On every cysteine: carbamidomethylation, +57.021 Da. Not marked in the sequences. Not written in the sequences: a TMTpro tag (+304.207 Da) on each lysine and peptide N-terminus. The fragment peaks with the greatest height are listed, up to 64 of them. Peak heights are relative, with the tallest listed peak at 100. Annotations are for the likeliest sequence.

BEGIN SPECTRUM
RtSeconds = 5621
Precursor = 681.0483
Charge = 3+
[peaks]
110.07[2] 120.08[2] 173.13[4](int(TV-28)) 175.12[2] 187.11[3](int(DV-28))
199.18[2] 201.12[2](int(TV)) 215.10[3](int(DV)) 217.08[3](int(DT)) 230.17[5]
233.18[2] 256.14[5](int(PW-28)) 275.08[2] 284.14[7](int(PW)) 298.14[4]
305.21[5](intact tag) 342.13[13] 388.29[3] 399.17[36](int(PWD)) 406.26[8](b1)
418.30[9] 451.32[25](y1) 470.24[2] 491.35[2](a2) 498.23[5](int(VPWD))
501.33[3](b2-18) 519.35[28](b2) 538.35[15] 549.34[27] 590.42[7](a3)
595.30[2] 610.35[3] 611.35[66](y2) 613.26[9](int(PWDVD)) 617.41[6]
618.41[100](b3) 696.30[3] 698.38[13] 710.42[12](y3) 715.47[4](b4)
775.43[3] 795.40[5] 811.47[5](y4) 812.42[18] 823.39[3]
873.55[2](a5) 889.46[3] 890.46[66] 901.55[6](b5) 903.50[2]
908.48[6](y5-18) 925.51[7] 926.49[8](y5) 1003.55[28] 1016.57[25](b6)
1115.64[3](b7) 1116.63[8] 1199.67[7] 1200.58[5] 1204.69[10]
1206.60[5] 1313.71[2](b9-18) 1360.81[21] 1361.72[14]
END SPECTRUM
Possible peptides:
  TIVPWDVDTVCK [confident]
Mods: only the fixed ones
Molecular formula: C80[13C]14H151N17[15N]4O26S
Theoretical neutral mass: 2040.1211 Da
Explained intensity: 55%
Backbone bonds with an ion: 11 of 11
Source protein: 2-oxoisovalerate dehydrogenase subunit beta, mitochondrial (Bckdhb, P35738)
Position in protein: 304-315
Taxon: Rattus norvegicus
Precursor neutral mass: 2040.123 Da
Order taken from the database: none

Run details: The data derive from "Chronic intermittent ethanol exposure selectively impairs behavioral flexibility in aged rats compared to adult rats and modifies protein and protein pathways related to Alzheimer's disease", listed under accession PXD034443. Organism of origin: Rattus norvegicus. Recorded for this sample: material: hippocampus; time: young adult (8 weeks old at start); tmt mix: ethanol gavage and water gavage rats; fraction: 7. Peptides were generated by digestion with trypsin. For these measurements the instrument was Q Exactive HF.